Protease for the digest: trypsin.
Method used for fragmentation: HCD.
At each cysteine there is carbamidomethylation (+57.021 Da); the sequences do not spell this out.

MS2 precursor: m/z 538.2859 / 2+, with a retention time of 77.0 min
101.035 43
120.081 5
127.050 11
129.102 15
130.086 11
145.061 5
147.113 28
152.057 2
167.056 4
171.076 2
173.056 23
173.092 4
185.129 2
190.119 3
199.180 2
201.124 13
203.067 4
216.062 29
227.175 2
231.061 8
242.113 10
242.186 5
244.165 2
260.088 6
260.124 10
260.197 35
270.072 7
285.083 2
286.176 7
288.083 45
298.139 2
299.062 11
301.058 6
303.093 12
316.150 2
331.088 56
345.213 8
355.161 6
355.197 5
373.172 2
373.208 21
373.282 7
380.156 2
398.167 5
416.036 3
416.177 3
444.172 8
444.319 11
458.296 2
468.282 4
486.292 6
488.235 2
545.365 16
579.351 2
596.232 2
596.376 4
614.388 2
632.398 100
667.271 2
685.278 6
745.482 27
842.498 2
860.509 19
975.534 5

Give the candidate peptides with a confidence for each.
{"[Carbamyl]-GDDLSTAILK": "very strong"}

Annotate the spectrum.
b1 (101.035), y1-H2O (129.102), y1-NH3 (130.086), y1 (147.113), int. TA (173.092), int. AI (185.129), int. IL-CO (199.180), int. LS (201.124), int. DD-CO (203.067), b2 (216.062), int. IL (227.175), int. DD (231.061), int. STA-H2O (242.113), y2-H2O (242.186), int. STA (260.124), y2 (260.197), int. TAI (286.176), int. DLS-H2O (298.139), a3 (303.093), int. DLS (316.150), b3 (331.088), int. LSTA (373.208), y3 (373.282), a4 (416.177), b4 (444.172), y4 (444.319), y5 (545.365), y6-H2O (614.388), y6 (632.398), b7-H2O (685.278), y7 (745.482), y8-H2O (842.498), y8 (860.509), y9 (975.534)

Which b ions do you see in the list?
b1, b2, b3 and b4.